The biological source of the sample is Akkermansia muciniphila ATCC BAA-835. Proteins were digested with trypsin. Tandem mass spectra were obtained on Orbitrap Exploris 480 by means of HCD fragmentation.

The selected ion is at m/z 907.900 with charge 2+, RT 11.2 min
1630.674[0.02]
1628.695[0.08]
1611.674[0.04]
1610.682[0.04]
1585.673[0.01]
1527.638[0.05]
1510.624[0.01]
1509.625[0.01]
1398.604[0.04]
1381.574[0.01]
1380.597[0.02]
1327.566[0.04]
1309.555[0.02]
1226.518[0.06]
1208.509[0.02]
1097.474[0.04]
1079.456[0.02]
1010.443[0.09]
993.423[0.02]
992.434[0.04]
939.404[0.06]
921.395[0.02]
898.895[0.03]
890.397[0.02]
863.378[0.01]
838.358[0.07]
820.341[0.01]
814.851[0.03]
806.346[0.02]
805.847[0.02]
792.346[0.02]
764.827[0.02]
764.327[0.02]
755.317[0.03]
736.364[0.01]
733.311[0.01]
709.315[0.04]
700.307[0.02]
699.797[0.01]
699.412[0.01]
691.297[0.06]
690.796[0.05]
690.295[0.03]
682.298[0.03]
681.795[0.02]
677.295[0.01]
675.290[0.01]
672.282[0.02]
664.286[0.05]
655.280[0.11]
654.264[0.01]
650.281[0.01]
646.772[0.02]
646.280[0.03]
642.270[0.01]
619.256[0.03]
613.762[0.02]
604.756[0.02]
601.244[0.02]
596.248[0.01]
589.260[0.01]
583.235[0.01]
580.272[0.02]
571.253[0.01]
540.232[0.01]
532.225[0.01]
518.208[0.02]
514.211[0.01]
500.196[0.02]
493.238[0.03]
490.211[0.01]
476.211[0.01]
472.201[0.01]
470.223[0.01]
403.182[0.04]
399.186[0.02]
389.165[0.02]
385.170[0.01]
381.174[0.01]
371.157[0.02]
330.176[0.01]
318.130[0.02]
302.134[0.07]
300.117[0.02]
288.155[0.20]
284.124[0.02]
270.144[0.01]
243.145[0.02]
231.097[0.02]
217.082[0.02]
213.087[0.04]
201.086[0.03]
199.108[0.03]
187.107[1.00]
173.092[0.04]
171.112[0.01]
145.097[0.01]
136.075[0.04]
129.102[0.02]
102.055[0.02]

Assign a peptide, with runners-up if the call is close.
YSNKSEETASETAETPA [99%]

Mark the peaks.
{"imm. E": 102.055, "imm. Y": 136.075, "int TA-CO": 145.097, "int TP-CO": 171.112, "int TA": 173.092, "y2": 187.107, "int TP": 199.108, "int AE": 201.086, "int ET-H2O": 213.087, "int SE": 217.082, "int ET": 231.097, "int NK": 243.145, "y3-H2O": 270.144, "int ETA-H2O": 284.124, "y3": 288.155, "int SET-H2O": 300.117, "int ETA": 302.134, "int SET": 318.130, "int SNK": 330.176, "int ETAS": 389.165, "y4-H2O": 399.186, "int TAET": 403.182, "y5-H2O": 470.223, "b4-NH3": 476.211, "b4": 493.238, "b10-H2O 2+": 540.232, "b5": 580.272, "b11-H2O 2+": 604.756, "b11 2+": 613.762, "b12-H2O 2+": 655.280, "b12 2+": 664.286, "b13-H2O 2+": 690.796, "b13-H2O 2+ isotope": 691.297, "b6": 709.315, "b14-H2O 2+": 755.317, "b14 2+": 764.327, "b14 2+ isotope": 764.827, "b15-H2O 2+": 805.847, "b15-H2O 2+ isotope": 806.346, "b15 2+": 814.851, "b7-H2O": 820.341, "b7": 838.358, "b16 2+": 863.378, "prec-H2O 2+": 898.895, "b8-H2O": 921.395, "b8": 939.404, "b9-H2O": 992.434, "b9-NH3": 993.423, "b9": 1010.443, "b10-H2O": 1079.456, "b10": 1097.474, "b11-H2O": 1208.509, "b11": 1226.518, "b12-H2O": 1309.555, "b12": 1327.566, "b13-H2O": 1380.597, "b13-NH3": 1381.574, "b13": 1398.604, "b14-H2O": 1509.625, "b14-NH3": 1510.624, "b14": 1527.638, "b15-H2O": 1610.682, "b15-NH3": 1611.674, "b15": 1628.695}

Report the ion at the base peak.
You are looking at y2 at m/z 187.107, which corresponds to the last 2 residues (PA), charge 1+.

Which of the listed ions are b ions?
b4, b5, b6, b7, b8, b9, b10, b11, b12, b13, b14, b15 and b16.

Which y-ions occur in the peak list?
y2 and y3.